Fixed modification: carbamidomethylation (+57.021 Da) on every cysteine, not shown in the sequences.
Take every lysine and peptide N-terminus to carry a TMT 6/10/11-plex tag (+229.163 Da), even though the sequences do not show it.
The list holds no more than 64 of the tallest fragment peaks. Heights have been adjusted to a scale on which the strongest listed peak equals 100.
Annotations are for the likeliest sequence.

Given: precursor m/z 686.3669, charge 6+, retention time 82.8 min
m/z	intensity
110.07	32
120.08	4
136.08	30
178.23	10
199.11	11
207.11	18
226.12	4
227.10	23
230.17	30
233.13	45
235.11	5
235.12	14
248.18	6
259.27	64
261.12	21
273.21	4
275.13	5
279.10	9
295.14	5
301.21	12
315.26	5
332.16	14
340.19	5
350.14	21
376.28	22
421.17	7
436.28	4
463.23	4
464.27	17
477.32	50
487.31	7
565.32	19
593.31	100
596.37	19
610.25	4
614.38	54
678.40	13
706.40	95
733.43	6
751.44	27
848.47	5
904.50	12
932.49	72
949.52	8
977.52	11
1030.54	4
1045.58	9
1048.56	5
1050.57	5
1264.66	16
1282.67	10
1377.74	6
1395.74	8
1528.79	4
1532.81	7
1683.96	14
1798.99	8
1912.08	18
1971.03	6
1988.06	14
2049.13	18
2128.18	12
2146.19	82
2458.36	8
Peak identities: 376.28 (y1), 477.32 (y2), 614.38 (y3), 751.44 (y4), 1683.96 (y10), 1798.99 (y11), 1912.08 (y12), 2049.13 (y13), 2146.19 (y14), 301.21 (b1), 464.27 (b2), 593.31 (b3), 706.40 (b4), 932.49 (b6), 1045.58 (b7), 596.37 (y3-H2O), 733.43 (y4-H2O), 2128.18 (y14-H2O), 1395.74 (y20-H2O++), 273.21 (a1), 436.28 (a2), 565.32 (a3), 678.40 (a4), 904.50 (a6), 199.11 (internal PE-CO), 207.11 (internal YA-CO), 227.10 (internal PE), 233.13 (internal PY-CO), 235.11 (internal YA), 235.12 (internal PH), 261.12 (internal PY), 275.13 (internal HH), 279.10 (internal YD), 332.16 (internal PYA), 340.19 (internal ELP), 350.14 (internal AYD), 421.17 (internal AYDA), 463.23 (internal PHID), 487.31 (internal KE), 610.25 (internal PYAYD), 110.07 (H immonium), 136.08 (Y immonium), 230.17 (cleaved tag)
ID: AYELPELPYAYDALEPHIDKETMTIHHTK
Probability: 99%
Also possible: none found
Modifications: only the fixed ones; Theoretical neutral mass: 4112.1537 Da; Protein: Superoxide dismutase [Mn] (sodA, P54375); Location: 2-30; Protein's organism: Bacillus subtilis; Measured neutral mass: 4112.158 Da

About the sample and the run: The sample was sourced from Bacillus subtilis PY79. The sample: strain: PY79; material: mature spores; extract: high pH reversed-phase peptide fraction; fraction: 5. Proteolysis: trypsin. The instrument in this experiment was Orbitrap Fusion.